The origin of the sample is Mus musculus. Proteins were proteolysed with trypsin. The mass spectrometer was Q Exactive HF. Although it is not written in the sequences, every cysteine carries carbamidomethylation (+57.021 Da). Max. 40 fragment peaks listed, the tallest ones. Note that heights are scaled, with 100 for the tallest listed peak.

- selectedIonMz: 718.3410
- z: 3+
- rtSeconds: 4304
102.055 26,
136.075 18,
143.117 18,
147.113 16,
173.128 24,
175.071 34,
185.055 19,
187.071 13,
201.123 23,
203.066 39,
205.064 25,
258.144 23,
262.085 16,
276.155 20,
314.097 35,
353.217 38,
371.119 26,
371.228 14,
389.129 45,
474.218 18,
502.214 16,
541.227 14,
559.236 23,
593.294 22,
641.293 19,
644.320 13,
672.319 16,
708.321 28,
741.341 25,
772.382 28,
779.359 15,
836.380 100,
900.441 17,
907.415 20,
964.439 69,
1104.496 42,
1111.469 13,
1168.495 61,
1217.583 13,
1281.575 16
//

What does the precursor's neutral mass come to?
With 1.00728 as the proton mass, (m/z − 1.00728) × 3 = 2152.001 Da.

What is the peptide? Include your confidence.
DSEGLGISIIGM(ox)GAGADM(ox)GLEK (99%)

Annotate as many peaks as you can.
147.113: y1+
276.155: y2+
593.294: y5+
708.321: y6+
779.359: y7+
836.380: y8+
907.415: y9+
964.439: y10+
1111.469: y11+
1168.495: y12+
1281.575: y13+
641.293: y13++
203.066: b2+
389.129: b4+
502.214: b5+
559.236: b6+
672.319: b7+
258.144: y2-H2O+
371.228: y3-H2O+
772.382: y8-CH4SO+
900.441: y10-CH4SO+
1104.496: y12-CH4SO+
1217.583: y13-CH4SO+
185.055: b2-H2O+
314.097: b3-H2O+
371.119: b4-H2O+
541.227: b6-H2O+
175.071: a2+
474.218: a5+
644.320: a7+
173.128: IS-CO internal
187.071: EG internal
201.123: IS internal
205.064: GM(ox) internal
262.085: GM(ox)G internal
102.055: imm E

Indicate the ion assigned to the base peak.
Identity of m/z 836.380: y8+ - the last 8 residues (GADMGLEK), charge 1+.

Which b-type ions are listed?
b2, b4, b5, b6 and b7.